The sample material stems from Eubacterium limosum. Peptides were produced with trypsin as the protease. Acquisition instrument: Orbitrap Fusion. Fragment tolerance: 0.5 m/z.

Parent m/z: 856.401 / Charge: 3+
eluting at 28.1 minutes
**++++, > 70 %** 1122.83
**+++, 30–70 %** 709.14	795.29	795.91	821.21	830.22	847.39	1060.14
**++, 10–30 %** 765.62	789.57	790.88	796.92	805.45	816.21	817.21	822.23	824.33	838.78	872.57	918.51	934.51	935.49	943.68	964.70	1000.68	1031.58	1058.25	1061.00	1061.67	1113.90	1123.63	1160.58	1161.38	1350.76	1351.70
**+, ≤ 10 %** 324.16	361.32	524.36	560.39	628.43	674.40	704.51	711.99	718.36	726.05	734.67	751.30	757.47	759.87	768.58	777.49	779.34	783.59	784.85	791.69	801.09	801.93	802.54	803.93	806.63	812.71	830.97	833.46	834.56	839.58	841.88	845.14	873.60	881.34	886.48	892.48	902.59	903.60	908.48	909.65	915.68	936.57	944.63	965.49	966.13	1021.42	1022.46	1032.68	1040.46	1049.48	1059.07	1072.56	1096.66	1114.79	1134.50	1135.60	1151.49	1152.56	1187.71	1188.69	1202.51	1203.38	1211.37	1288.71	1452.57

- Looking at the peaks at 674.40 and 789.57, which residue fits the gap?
  Observed difference: 115.17. Matching residue: aspartate (D). Residue mass: 115.03.

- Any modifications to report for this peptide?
  Yes: carbamidomethylation on C2.

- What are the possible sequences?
  YC(cam)EDNNIEIKQEEIDNALQTK (near certain, 99%)

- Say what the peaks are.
  b2+ = 324.16; y5+ = 560.39; y6+ = 674.40; b11++ = 704.51; y12++ = 709.14; y13++ = 765.62; b6-NH3+ = 779.34; y7+ = 789.57; y14-H2O++ = 821.21; b13-H2O++ = 824.33; y14++ = 830.22; b13++ = 833.46; y15++ = 886.48; y8+ = 902.59; y8+ 13C = 903.60; y16++ = 943.68; y17++ = 1000.68; b8-NH3+ = 1021.42; y9+ = 1031.58; y9+ 13C = 1032.68; y18++ = 1058.25; b18++ = 1096.66; y19++ = 1122.83; b9-NH3+ = 1134.50; b9-NH3+ 13C = 1135.60; b9+ = 1151.49; b9+ 13C = 1152.56; y10+ or b19++ = 1160.58; b20++ = 1211.37; y11+ = 1288.71